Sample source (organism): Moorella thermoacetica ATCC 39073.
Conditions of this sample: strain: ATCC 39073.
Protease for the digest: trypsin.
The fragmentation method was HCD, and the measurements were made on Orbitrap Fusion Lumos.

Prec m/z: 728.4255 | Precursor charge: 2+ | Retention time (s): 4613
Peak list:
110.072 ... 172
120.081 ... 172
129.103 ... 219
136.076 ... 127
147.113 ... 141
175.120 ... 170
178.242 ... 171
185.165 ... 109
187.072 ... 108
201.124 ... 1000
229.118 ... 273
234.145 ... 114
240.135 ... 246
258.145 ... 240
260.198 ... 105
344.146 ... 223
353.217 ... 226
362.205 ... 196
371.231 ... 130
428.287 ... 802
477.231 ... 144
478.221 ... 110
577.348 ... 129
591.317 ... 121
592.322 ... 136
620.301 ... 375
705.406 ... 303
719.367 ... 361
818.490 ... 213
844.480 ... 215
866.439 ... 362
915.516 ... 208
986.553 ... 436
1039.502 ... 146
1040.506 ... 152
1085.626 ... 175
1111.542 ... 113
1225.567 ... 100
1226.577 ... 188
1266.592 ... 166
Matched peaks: {"y1 +K": 147.113, "y2 +L": 260.198, "y4 +PA": 428.287, "y8": 844.480, "y9 +A": 915.516, "y10 +A": 986.553, "y11 +V": 1085.626, "b3 +GVT": 258.145, "b4 +L": 371.231, "b3-H2O": 240.135, "b4-H2O": 353.217, "a2": 129.103}
Matches:
#1 GVTLVAASTLDPALK, probability 99%
Calculated monoisotopic mass: 1454.8344 Da | Mass error: +1.4 ppm | Intensity explained: 35% | Backbone bonds with an ion: 8 of 14 | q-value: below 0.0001 | Taxon: Moorella thermoacetica | Precursor neutral mass: 1454.836 Da | Stretches of unproven order: G1-T3, S8-D11, P12-A13